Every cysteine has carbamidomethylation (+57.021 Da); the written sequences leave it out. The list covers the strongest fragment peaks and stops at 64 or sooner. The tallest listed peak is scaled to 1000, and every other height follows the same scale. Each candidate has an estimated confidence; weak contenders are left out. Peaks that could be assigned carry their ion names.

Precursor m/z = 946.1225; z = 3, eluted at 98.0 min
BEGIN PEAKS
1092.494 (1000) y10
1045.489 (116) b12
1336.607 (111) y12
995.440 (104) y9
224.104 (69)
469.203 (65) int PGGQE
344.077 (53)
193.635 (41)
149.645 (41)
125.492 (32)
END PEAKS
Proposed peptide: IGM[Oxidation]GVSGGEIGALTGPSLMPGGQEEAYNK
Estimated probability: 50%
Alternatives: IGMGVSGGEIGALTGPSLM[Oxidation]PGGQEEAYNK, 10%; something else, 40%
The site of the modification is ambiguous.

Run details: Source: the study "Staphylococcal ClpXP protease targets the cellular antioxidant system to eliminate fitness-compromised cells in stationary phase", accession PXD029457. Species: Staphylococcus aureus. Digestion protease: trypsin. Acquired on Orbitrap Fusion Lumos.